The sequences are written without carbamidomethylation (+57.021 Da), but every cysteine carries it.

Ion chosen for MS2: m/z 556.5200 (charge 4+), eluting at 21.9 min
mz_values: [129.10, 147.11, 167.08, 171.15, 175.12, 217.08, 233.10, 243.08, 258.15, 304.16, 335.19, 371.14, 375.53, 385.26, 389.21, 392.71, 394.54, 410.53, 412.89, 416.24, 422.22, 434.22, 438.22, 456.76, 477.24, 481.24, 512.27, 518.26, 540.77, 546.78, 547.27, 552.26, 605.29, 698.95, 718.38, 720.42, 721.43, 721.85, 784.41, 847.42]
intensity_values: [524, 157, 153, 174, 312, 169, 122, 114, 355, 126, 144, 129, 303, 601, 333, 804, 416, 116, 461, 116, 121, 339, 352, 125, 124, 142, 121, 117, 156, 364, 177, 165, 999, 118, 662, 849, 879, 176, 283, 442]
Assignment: RRVQEDKEM[Oxidation]GMEISENQK
Probability correct: 55%
Other possibilities: RRVQEDKEMGM[Oxidation]EISENQK, 40%
The peaks do not settle the modification site.
Taxon: Homo sapiens
Precursor neutral mass: 2222.051 Da
What each peak is (top candidate):
129.10: y1-H2O+
147.11: y1+
258.15: y2-NH3+
335.19: b5++
389.21: y3+
392.71: b6++
456.76: b7++
512.27: b8-H2O++
518.26: y4+
552.26: parent-NH3++++
605.29: y5+
718.38: y6+
784.41: b6+
847.42: y7+

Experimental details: Sample organism: Homo sapiens. Enzyme: trypsin. Fragmentation mode: HCD.